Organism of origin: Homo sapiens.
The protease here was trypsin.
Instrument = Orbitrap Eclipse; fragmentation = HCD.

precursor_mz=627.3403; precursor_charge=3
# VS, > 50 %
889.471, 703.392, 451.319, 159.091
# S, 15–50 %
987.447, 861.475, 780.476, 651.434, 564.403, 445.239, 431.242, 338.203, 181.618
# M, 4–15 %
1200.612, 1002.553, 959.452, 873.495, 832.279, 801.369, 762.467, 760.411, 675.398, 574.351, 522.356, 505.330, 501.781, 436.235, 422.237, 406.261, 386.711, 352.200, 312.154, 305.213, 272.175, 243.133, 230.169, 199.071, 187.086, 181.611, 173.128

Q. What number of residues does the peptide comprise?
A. Number of residues: 10.

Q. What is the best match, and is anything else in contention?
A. [TMTpro]-TVS[Phospho]EWLESIK[TMTpro] (99%)

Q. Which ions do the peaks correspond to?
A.
- imm. W, 159.091
- LE internal, 243.133
- intact tag, 305.213
- b1+, 406.261
- y1+, 451.319
- b2+, 505.330
- y2+, 564.403
- b3-H3PO4+, 574.351
- y3+, 651.434
- b4-H3PO4+, 703.392
- y4-H2O+, 762.467
- y4+, 780.476
- b4+, 801.369
- b5-H3PO4+, 889.471
- a5+, 959.452
- b5+, 987.447
- b6-H3PO4+, 1002.553

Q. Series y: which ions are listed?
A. y1, y2, y3 and y4.